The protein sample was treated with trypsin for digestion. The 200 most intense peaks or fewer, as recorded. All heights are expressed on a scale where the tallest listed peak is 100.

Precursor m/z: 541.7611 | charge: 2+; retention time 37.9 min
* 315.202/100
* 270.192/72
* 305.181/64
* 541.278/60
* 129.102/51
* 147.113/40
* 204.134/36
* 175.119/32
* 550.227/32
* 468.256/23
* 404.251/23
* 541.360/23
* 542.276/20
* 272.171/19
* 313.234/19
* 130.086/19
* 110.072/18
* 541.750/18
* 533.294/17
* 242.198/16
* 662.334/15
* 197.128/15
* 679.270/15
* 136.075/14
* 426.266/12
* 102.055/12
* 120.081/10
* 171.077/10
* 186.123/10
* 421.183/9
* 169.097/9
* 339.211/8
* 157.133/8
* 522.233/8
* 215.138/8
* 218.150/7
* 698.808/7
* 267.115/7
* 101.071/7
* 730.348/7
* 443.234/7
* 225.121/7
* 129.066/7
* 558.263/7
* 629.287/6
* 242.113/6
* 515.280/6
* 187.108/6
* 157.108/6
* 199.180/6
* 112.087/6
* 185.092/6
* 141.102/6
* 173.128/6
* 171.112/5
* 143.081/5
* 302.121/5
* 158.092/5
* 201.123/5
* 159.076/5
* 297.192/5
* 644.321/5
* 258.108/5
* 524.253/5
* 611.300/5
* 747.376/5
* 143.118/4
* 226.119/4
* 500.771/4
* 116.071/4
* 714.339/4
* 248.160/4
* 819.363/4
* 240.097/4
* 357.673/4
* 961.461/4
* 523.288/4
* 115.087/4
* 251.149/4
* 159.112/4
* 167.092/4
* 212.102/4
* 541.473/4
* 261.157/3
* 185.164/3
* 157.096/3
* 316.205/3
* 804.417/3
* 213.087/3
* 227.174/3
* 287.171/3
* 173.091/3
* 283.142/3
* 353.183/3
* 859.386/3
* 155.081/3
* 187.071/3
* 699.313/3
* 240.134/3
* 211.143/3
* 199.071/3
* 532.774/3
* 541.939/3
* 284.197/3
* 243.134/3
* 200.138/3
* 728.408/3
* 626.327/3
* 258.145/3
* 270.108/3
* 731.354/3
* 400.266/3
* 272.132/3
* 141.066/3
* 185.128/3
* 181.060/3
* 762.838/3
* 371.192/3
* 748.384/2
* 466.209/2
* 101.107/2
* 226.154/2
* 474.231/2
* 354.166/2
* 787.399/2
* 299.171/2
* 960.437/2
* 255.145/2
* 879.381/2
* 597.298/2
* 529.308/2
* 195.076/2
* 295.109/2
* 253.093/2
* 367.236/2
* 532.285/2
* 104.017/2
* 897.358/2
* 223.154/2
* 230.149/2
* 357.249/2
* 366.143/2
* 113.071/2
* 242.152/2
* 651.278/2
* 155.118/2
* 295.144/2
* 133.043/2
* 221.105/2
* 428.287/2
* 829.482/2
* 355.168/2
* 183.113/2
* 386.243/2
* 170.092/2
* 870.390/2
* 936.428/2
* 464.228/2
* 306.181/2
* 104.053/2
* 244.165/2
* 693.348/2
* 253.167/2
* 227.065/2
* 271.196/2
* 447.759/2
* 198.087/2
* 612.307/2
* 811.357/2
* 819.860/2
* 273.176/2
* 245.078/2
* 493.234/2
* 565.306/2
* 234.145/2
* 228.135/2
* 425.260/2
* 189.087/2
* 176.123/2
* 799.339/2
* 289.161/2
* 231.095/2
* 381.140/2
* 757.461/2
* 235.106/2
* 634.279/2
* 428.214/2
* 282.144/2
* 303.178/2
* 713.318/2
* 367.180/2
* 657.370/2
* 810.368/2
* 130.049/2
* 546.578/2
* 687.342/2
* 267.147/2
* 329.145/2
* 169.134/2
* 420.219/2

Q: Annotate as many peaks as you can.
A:
147.113  y1
204.134  y2
305.181  y3
404.251  y4
533.294  y5
267.147  y5++
662.334  y6
270.192  b2
421.183  b3
550.227  b4
679.270  b5
879.381  b7
129.102  y1-H2O
130.086  y1-NH3
186.123  y2-H2O
187.108  y2-NH3
287.171  y3-H2O
386.243  y4-H2O
515.280  y5-H2O
258.145  y5-H2O++
644.321  y6-H2O
253.167  b2-NH3
242.198  a2
522.233  a4
651.278  a5
101.107  imm K
102.055  imm E
112.087  imm R-NH3
271.196  b2 13C

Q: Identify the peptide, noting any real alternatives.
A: {"RLC[+47.9847]EEVTGK": "90%"}

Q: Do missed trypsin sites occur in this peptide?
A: Yes; the enzyme missed 1, after R1.

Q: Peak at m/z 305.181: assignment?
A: That peak, m/z 305.181, is y3: the last 3 residues (TGK), charge 1+.